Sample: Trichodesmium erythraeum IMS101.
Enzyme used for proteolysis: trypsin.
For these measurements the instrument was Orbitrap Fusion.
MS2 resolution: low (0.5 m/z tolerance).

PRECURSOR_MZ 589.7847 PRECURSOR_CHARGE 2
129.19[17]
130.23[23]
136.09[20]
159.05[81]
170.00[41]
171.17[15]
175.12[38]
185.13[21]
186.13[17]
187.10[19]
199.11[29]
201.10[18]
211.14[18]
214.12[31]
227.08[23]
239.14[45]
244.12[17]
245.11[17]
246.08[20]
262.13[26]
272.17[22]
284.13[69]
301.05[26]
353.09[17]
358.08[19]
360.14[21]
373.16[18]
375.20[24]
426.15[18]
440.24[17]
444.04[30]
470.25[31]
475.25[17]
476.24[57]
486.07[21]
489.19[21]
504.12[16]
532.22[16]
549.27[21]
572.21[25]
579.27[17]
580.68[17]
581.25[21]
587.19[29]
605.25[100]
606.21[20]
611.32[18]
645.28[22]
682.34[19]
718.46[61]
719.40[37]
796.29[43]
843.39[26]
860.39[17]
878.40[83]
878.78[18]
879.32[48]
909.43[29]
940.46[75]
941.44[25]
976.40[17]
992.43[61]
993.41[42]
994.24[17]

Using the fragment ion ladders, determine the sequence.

The precursor ion at m/z 589.7847 carries charge 2+, so its neutral mass is 1177.555 Da.

The y series goes from the C-terminus, and its starting value is water plus a proton (19.018):
y1 175.12: +156.10 = R
y2 262.13: +87.01 = S
y3 375.20: +113.07 = L/I
y4 476.24: +101.04 = T
y5 605.25: +129.01 = E
y6 718.46: +113.21 = L/I
y7 878.40: +159.94 = C(+57.02)
y8 992.43: +114.03 = N
What is left from the last y ion to MH+: 186.13 = W

The sequence assigned to this spectrum is WNC[Carbamidomethyl]LETISR, and its computed mass is 1177.555 Da. Telling L from I takes more than these masses.

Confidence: high, 99%
Fragment matches:
mz,ion
605.25,y5
878.40,y7
284.13,b2-NH3
992.43,y8
718.46,y6
476.24,y4
239.14,y4++
993.41,y8 13C
175.12,y1
719.40,y6 13C
444.04,b3-NH3
262.13,y2
301.05,b2
375.20,y3
606.21,y5 13C
244.12,y2-H2O
860.39,y7-H2O
580.68,precursor-H2O++
976.40,a8